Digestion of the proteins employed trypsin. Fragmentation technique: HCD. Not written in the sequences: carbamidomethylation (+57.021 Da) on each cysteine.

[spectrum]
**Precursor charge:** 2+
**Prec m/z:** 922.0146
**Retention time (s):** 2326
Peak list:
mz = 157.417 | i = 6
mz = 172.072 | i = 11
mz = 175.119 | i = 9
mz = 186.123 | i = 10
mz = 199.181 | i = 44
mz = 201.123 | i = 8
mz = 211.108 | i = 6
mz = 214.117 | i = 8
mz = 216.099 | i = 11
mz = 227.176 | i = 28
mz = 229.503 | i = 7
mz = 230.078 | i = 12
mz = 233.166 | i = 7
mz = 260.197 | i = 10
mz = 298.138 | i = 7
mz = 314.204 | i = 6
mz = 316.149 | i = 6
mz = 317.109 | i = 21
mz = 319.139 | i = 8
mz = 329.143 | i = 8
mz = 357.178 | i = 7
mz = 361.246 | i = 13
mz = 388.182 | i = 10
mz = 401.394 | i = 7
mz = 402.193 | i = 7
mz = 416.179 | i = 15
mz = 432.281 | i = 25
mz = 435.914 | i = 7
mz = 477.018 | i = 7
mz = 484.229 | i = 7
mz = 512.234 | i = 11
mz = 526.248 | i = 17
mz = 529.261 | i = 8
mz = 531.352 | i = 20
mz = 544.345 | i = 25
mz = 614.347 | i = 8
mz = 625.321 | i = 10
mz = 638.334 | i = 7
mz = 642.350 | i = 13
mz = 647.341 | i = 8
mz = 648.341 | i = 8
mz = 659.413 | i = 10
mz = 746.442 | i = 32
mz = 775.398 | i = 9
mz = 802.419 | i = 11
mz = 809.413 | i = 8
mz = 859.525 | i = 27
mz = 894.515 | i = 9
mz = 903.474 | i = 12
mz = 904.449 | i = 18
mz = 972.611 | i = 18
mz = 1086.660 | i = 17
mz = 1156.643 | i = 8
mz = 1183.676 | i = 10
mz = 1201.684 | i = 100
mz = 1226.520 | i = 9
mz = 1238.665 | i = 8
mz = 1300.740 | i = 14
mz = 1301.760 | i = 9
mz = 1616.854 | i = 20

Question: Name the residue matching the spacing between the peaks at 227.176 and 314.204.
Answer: Measured gap 87.028 versus residue mass 87.032: a match to serine (S).

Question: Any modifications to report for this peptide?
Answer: Yes (deamidation on N7).

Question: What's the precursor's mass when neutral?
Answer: 1842.015 Da, from (m/z − 1.00728) × 2.

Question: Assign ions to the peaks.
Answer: 186.123 (int(NV-CO)), 199.181 (a2), 201.123 (int(LS)), 214.117 (int(NV)), 216.099 (int(SQ)), 227.176 (b2), 230.078 (int(DN)), 260.197 (y2), 298.138 (int(LSD-H2O)), 314.204 (b3), 316.149 (int(LSD)), 317.109 (int(SDN)), 361.246 (y3), 416.179 (int(SDNV)), 432.281 (y4), 526.248 (b5-NH3), 531.352 (y5), 625.321 (b6-NH3), 642.350 (b6), 659.413 (y6), 746.442 (y7), 859.525 (y8), 972.611 (y9), 1086.660 (y10), 1183.676 (y11-H2O), 1201.684 (y11), 1300.740 (y12), 1616.854 (y15)

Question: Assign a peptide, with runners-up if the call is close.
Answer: LLSDNVN(+0.98)NILSQVATLK
Confidence in the match: highly likely
Other candidates: LLSDNVNN(+0.98)ILSQVATLK - less likely
These differ only in where the modification sits.

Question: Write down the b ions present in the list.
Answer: b2, b3 and b6.

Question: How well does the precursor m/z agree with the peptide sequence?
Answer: m/z (calc) = 922.0122; error = +2.6 ppm.

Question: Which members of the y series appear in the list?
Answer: y2, y3, y4, y5, y6, y7, y8, y9, y10, y11, y12 and y15.

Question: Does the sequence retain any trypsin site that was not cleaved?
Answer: Missed sites: 0.